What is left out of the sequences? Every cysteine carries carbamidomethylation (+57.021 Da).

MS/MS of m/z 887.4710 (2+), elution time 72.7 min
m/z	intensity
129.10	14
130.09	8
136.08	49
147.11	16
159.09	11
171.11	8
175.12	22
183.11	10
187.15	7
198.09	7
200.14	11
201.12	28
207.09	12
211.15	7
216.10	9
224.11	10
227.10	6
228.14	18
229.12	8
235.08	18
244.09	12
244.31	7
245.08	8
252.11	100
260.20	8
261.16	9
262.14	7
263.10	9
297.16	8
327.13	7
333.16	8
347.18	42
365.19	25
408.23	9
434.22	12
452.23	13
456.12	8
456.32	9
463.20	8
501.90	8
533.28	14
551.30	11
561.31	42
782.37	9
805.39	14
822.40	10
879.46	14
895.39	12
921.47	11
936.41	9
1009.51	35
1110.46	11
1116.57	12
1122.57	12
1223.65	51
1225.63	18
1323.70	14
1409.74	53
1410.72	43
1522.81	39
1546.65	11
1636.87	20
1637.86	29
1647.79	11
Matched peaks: 175.12 -> y1, 561.31 -> y4, 1009.51 -> y8, 1223.65 -> y10, 1409.74 -> y12, 1522.81 -> y13, 1636.87 -> y14, 252.11 -> b2, 365.19 -> b3, 452.23 -> b4, 551.30 -> b5, 235.08 -> b2-NH3, 347.18 -> b3-H2O, 434.22 -> b4-H2O, 533.28 -> b5-H2O, 224.11 -> a2, 171.11 -> internal-LG, 183.11 -> internal-IS-H2O, 200.14 -> internal-NI-CO, 201.12 -> internal-IS, 228.14 -> internal-NI, 229.12 -> internal-LD, 136.08 -> imm. Y, 159.09 -> imm. W, 1637.86 -> y14 M+1
Peptide candidates:
#1 HNISVTLGYLDSWLR: confident, 99%
Mods: none; Formula: C81H124N22O23; Calculated monoisotopic mass: 1772.9210 Da; Residues whose order the peaks leave open: T6-L7, G8-D11, S12-L14

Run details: Protein digestion was performed with trypsin. The fragments were produced by HCD.